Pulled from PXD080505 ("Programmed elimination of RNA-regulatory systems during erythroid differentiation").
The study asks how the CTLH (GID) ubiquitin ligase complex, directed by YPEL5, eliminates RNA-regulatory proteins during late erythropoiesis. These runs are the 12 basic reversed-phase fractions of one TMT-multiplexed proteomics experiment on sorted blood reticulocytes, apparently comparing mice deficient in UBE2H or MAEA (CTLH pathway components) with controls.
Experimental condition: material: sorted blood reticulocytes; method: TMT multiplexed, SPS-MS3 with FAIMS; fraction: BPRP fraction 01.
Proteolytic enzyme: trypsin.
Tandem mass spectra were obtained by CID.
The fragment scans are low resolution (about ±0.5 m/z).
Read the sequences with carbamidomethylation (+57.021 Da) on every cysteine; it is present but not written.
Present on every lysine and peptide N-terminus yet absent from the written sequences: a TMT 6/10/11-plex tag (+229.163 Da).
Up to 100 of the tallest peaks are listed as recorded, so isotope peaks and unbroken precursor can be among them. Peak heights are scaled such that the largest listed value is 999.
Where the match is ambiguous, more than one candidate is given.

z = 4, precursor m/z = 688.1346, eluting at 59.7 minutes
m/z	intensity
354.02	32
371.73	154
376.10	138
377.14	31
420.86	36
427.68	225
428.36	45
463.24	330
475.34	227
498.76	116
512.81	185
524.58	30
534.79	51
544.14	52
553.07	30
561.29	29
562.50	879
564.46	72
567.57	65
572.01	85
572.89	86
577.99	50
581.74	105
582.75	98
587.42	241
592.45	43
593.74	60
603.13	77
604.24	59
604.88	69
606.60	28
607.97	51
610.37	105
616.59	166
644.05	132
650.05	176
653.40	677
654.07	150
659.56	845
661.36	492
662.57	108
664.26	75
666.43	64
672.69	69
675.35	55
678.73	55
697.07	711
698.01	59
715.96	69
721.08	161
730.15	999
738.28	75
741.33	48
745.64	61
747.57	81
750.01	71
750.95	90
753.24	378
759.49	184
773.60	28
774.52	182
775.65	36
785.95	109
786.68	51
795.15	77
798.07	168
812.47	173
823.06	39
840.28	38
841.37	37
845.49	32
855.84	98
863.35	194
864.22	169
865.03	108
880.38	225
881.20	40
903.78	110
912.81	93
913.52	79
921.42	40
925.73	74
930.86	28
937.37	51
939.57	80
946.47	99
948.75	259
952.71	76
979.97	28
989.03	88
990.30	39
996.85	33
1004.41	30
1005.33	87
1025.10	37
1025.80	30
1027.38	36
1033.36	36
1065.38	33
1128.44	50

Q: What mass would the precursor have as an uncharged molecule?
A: (m/z − 1.00728) × 4 = 2748.509 Da.

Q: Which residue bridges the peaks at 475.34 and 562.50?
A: That is a gap of 87.16, so it matches serine (S) (residue mass 87.03).

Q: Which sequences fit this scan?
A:
1. QFVHLAVHAENFHSEIVSVK (high)

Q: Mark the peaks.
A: 376.10 [y1], 475.34 [y2], 562.50 [y3], 661.36 [y4], 774.52 [y5], 759.49 [y11(2+)], 863.35 [y13(2+)], 948.75 [y15(2+)], 1005.33 [y16(2+)], 741.33 [b4], 427.68 [b5(2+)], 463.24 [b6(2+)], 512.81 [b7(2+)], 880.38 [b13(2+)], 659.56 [b15(3+)], 697.07 [b16(3+)], 587.42 [b3-NH3 or b13(3+)], 377.14 [y1 M+1], 775.65 [y5 M+1]

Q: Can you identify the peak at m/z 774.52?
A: Peak at m/z 774.52, assigned y5: the last 5 residues (IVSVK), charge 1+.